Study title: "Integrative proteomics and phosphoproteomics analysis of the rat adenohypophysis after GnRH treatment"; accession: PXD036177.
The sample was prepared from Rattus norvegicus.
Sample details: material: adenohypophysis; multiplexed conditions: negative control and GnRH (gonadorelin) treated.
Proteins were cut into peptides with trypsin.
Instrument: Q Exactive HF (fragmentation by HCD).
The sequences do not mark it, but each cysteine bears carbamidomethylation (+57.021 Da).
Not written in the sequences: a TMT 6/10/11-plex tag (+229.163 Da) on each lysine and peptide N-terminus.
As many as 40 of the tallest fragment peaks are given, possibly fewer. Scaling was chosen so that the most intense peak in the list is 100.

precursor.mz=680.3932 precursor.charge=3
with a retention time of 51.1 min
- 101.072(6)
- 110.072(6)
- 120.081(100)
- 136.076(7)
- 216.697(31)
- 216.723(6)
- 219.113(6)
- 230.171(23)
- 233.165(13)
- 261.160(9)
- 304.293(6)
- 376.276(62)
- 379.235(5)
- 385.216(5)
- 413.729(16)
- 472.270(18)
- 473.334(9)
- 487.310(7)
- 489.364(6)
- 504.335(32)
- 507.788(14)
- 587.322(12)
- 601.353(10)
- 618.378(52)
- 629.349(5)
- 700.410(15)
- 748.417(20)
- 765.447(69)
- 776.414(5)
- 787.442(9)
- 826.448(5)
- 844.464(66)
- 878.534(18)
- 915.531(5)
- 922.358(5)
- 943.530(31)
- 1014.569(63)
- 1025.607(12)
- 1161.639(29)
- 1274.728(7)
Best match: VEEISGVAFIFNQK
Match probability: 0.99
Molecular formula: C89[13C]8H153N19[15N]2O26; Mass error: +3.6 ppm; Cleavages seen: 11 of 13; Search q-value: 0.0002; Neutral mass: 2038.158 Da
Fragment annotation: immonium Q 101.072, immonium F 120.081, internal-AF 219.113, cleaved tag 230.171, internal-FI-28 233.165, internal-FI 261.160, y1 376.276, y2-17 487.310, y2 504.335, b3 587.322, y3-17 601.353, y3 618.378, b4 700.410, y4-17 748.417, y4 765.447, b5 787.442, b6-18 826.448, b6 844.464, y5 878.534, a7 915.531, b7 943.530, b8 1014.569, y6 1025.607, b9 1161.639, b10 1274.728